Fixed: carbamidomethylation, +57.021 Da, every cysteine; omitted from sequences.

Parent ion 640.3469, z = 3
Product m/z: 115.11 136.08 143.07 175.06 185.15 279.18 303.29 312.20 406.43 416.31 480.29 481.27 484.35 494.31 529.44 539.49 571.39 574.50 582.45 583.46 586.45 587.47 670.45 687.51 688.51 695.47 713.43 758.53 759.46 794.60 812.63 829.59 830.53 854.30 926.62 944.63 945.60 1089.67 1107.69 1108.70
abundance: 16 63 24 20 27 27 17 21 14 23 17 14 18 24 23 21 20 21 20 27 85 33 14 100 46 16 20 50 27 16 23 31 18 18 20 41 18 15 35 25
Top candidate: AASPSSVLVYDAATGLLQR [0.99]
PTMs: none
Precursor error: +1.5 ppm
Explained intensity: 74%
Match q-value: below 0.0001
Neutral mass: 1918.019 Da
Stretches of unproven order: S3-L8
Peak identities: 175.06 y1 +R, 303.29 y2 +Q, 416.31 y3 +L, 529.44 y4 +L, 586.45 y5 +G, 687.51 y6 +T, 758.53 y7 +A, 829.59 y8 +A, 944.63 y9 +D, 1107.69 y10 +Y, 143.07 b2 +AA, 713.43 b8, 812.63 b9 +V, 670.45 y6-NH3, 926.62 y9-H2O, 1089.67 y10-H2O, 582.45 b7-H2O, 695.47 b8-H2O, 115.11 a2, 136.08 imm Y, 587.47 y5 iso1, 688.51 y6 iso1, 759.46 y7 iso1, 830.53 y8 iso1, 945.60 y9 iso1, 1108.70 y10 iso1

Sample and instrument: Sample origin: Toxoplasma gondii. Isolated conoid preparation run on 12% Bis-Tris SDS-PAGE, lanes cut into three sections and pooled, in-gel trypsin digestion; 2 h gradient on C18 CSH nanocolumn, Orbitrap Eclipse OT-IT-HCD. Proteins were proteolysed with trypsin. The instrument was Orbitrap Eclipse. Fragment tolerance: 0.5 m/z.